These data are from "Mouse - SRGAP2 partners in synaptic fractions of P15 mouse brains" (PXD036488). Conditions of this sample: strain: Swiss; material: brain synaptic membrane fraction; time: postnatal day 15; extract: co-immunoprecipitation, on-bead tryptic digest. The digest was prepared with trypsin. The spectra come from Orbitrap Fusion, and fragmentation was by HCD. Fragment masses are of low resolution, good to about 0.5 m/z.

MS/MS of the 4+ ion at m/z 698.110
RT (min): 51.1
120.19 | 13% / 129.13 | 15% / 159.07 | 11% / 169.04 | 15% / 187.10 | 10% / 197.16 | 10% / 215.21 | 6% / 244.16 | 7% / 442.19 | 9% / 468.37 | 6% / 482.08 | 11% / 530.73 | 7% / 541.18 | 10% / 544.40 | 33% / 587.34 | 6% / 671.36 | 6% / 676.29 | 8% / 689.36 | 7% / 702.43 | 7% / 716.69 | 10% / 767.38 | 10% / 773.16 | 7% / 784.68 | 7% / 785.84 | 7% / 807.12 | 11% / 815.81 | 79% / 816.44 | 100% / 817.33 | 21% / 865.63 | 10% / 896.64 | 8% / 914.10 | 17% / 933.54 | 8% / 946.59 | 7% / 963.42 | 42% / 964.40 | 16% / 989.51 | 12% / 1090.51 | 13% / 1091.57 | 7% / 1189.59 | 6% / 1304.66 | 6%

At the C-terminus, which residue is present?
K, lysine.

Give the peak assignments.
| m/z | ion |
|---|---|
| 120.19 | Imm-F |
| 129.13 | y1-H2O+ |
| 442.19 | y4-NH3+ |
| 482.08 | b9++ |
| 530.73 | b10++ |
| 544.40 | y15+++ |
| 587.34 | y5+ |
| 702.43 | y6+ |
| 716.69 | y13++ |
| 767.38 | y14++ |
| 815.81 | y15++ |
| 865.63 | y16++ |
| 914.10 | y17++ |
| 963.42 | b9+ |
| 964.40 | b9+ M+1 |
| 989.51 | y9+ |
| 1090.51 | y10+ |
| 1091.57 | y10+ M+1 |
| 1189.59 | y11+ |
| 1304.66 | y12+ |

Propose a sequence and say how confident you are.
TSVKDVADFPVPTQDVTTADDKQALK (near certain)

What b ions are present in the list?
b9 and b10.

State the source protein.
RalBP1-associated Eps domain-containing protein 2 (Reps2, Q80XA6), residues 391 to 416.

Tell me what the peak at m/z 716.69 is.
The peak at m/z 716.69 is assigned to y13++, which represents the last 13 residues (QDVTTADDKQALK), charge 2+.

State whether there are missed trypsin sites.
2 (after K4 and K22).